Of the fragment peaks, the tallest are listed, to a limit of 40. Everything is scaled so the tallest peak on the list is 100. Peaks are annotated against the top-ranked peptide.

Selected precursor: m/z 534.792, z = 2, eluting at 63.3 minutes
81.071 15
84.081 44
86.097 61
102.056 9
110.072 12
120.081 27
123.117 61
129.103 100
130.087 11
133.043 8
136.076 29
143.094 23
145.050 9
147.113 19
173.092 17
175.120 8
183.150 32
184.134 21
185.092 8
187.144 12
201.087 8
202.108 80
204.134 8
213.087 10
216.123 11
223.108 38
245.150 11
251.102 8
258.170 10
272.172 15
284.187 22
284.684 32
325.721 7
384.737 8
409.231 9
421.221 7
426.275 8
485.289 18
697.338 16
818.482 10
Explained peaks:
ion	m/z
K-NH3 immonium	84.081
L/I immonium	86.097
y1-H2O	129.103
y1-NH3	130.087
Y immonium	136.076
y1	147.113
a2	223.108
b2	251.102
y7	818.482
Top hit: SYTLVNMLK (0.90)
Mods: none; Calculated monoisotopic mass: 1067.5685 Da; Matched intensity: 37%; Backbone bonds with an ion: 2 of 8; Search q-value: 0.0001; Source protein: Eukaryotic translation initiation factor 3 subunit E (EIF3e, D7G8N1); Protein positions: 451-459; Neutral mass: 1067.569 Da

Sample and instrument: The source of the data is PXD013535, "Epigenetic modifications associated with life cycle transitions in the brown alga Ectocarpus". The specimen is from Ectocarpus siliculosus. Recorded for this sample: strain: Ec32; material: histones from isolated nuclei; extract: acid-extracted histones, SDS-PAGE gel band, protease digest. Proteolysis: trypsin. Precursors were fragmented using HCD; instrument: Q Exactive HF-X.